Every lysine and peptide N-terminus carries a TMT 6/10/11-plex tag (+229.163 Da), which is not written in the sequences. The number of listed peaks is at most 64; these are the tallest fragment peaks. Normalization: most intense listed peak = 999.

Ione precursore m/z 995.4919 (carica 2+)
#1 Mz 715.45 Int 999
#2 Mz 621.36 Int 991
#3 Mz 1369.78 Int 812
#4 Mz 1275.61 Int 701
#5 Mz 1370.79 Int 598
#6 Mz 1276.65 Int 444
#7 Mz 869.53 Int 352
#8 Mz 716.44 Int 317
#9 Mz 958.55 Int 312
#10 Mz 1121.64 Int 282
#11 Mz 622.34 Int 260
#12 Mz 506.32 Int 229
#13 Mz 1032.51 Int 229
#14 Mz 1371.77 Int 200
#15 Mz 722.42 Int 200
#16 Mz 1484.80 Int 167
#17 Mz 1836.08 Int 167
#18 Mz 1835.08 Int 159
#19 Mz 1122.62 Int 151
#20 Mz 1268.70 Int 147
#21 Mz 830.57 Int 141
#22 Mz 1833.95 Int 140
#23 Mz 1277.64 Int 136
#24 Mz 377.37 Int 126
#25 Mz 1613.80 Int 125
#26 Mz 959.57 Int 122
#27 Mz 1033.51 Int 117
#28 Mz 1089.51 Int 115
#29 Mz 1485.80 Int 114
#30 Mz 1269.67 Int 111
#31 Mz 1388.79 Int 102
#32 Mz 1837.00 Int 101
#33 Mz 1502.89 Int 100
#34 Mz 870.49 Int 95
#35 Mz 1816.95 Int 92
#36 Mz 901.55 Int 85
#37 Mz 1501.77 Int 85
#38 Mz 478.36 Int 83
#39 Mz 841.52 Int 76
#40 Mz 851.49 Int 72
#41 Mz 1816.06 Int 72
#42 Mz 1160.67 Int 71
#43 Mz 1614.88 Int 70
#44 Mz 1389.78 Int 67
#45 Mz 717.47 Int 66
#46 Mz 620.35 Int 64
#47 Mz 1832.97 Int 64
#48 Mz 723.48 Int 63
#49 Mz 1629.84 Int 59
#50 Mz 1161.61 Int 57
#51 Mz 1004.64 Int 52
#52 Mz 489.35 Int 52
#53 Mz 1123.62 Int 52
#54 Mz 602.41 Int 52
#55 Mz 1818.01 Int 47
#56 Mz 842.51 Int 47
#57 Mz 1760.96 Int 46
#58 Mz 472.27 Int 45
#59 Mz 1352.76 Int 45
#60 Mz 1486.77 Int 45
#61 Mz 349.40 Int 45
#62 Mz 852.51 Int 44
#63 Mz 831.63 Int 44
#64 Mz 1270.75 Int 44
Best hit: FEDTFYGADIIQGER
Posterior probability: 0.99
Alternative assignments: none found
Molecular formula: C87[13C]4H133N20[15N]O29
Precursor error: +0.5 ppm
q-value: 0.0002
Taxon: Homo sapiens
Labelled peaks: y4 at 489.35, y5 at 602.41, y6 at 715.45, y7 at 830.57, y8 at 901.55, y9 at 958.55, y10 at 1121.64, y11 at 1268.70, y12 at 1369.78, y13 at 1484.80, y14 at 1613.80, b1 at 377.37, b2 at 506.32, b3 at 621.36, b4 at 722.42, b5 at 869.53, b6 at 1032.51, b7 at 1089.51, b8 at 1160.67, b9 at 1275.61, b10 at 1388.79, b11 at 1501.77, b12 at 1629.84, b14 at 1816.06, y4-NH3 at 472.27, y12-NH3 at 1352.76, b5-H2O at 851.49, a1 at 349.40, a2 at 478.36, a5 at 841.52, a6 at 1004.64, b3 iso1 at 622.34, y6 iso1 at 716.44, b4 iso1 at 723.48, y7 iso1 at 831.63, b5-H2O iso1 at 852.51, b5 iso1 at 870.49, y9 iso1 at 959.57, b6 iso1 at 1033.51, y10 iso1 at 1122.62, b8 iso1 at 1161.61, y11 iso1 at 1269.67, b9 iso1 at 1276.65, y12 iso1 at 1370.79, b10 iso1 at 1389.78, y13 iso1 at 1485.80, y14 iso1 at 1614.88, b14 iso1 at 1816.95

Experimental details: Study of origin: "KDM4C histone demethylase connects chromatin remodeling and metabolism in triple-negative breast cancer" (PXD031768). The biological material was derived from Homo sapiens. KDM4C chromatin immunoprecipitation on magnetic beads, on-bead trypsin digestion, C18 cleanup, TMT-10plex labelling, high-pH reversed-phase fractionation, Dionex Ultimate 3000 UHPLC with LTQ Orbitrap Velos. Experimental condition: extract: KDM4C chromatin immunoprecipitation (RIME). Protein digestion was performed with trypsin. Instrument used: LTQ Orbitrap Velos. Fragmentation used: CID. Expect fragment mass errors of up to 0.5 m/z.